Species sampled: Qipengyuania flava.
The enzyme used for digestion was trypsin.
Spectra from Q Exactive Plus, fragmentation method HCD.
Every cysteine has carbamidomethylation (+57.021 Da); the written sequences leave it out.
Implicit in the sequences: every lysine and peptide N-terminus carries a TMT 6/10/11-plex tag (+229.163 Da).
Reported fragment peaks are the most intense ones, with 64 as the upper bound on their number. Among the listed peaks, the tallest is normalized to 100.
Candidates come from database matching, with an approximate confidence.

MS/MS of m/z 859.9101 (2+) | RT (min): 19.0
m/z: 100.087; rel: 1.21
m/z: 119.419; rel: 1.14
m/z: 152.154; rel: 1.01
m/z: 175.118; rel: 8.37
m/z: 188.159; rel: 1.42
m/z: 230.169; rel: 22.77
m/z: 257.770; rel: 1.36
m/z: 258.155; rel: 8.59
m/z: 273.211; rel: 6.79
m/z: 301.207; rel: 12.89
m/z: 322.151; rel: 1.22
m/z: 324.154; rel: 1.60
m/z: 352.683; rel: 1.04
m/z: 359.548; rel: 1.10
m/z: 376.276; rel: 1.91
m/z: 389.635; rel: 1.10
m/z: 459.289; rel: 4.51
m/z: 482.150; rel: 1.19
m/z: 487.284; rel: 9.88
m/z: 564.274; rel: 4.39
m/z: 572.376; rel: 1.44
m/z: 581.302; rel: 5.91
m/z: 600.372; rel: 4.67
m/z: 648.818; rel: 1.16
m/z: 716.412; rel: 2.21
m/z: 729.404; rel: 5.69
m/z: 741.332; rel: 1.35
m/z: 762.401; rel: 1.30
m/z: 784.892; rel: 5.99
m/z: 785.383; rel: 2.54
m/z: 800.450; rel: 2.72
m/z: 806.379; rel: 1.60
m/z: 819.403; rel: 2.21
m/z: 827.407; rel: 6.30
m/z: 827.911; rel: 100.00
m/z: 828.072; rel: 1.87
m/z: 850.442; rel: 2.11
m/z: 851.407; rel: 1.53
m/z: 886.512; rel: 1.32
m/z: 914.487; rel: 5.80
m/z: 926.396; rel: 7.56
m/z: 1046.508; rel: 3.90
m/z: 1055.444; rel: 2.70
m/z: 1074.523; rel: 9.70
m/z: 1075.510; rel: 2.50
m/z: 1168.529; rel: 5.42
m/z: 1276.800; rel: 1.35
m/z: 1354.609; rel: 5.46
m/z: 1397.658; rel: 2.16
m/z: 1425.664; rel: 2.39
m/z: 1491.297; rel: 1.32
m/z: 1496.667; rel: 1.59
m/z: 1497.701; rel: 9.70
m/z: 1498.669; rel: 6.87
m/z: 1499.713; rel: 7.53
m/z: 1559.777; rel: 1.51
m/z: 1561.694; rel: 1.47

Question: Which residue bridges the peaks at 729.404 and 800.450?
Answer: The residue mass of alanine (A) is 71.037, which matches the gap of 71.046.

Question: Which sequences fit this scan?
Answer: AWLEANCPPEM(+15.99)R - 99%

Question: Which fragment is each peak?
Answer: 175.118 is y1 | 230.169 is tag ion | 258.155 is y2-CH4SO | 273.211 is a1 | 301.207 is b1 | 322.151 is y2 | 324.154 is internal PPE | 459.289 is a2 | 487.284 is b2 | 572.376 is a3 | 581.302 is y5-CH4SO | 600.372 is b3 | 729.404 is b4 | 741.332 is y6-CH4SO | 800.450 is b5 | 827.911 is precursor-CH4SO²⁺ | 851.407 is precursor-NH3²⁺ | 914.487 is b6 | 1074.523 is b7 | 1168.529 is y10-CH4SO | 1354.609 is y11-CH4SO | 1397.658 is b10

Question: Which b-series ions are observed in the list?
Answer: b1, b2, b3, b4, b5, b6, b7 and b10.

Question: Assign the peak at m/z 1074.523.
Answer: The ion b7 gives the peak at m/z 1074.523; it corresponds to the first 7 residues (AWLEANC), charge 1+.